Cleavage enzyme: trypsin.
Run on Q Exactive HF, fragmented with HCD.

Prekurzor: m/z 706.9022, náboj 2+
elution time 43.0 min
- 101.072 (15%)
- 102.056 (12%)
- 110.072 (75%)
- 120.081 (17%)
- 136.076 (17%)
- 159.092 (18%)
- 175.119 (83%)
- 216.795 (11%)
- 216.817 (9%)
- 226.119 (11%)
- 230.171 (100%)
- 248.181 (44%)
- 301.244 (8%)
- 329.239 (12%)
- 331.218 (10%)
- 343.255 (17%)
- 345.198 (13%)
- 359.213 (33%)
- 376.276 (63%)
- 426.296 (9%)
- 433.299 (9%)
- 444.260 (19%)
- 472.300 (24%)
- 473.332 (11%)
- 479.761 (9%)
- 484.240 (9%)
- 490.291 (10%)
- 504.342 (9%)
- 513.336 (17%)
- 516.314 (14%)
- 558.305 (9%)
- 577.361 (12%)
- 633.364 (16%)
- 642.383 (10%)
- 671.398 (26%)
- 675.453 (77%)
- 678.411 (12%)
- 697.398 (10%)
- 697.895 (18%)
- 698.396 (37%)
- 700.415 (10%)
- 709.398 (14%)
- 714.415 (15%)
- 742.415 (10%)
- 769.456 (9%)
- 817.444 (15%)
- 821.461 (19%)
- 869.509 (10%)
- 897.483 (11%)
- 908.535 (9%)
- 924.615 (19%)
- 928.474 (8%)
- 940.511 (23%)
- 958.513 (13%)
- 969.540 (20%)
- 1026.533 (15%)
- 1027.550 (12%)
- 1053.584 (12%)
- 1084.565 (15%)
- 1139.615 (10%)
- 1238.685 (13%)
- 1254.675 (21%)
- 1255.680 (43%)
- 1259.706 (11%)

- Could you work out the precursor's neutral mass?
  In daltons, 1411.790, from (m/z − 1.00728) × 2.

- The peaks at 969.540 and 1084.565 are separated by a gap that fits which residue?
  It works out to 115.025, which fits aspartate (D) (residue mass 115.027).

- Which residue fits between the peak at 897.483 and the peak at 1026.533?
  Gap 129.050: glutamate (E), residue mass 129.043.

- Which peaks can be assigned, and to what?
  230.171 whole tag; 175.119 y1; 671.398 b4; 969.540 y8; 697.895 precursor-H2O++; 1026.533 b7; 1084.565 y9; 516.314 y4; 1238.685 b9; 329.239 b1; 102.056 E immonium; 897.483 b6; 742.415 y6; 1139.615 b8; 558.305 b3; 301.244 a1

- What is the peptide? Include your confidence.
  1. [TMT6plex]-VDNLPEELVR (confidence 0.99)

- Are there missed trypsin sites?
  None present.

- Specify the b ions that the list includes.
  b1, b3, b4, b6, b7, b8 and b9.

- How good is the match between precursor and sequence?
  Using the theoretical m/z of 706.9010, one obtains an error of +1.7 ppm.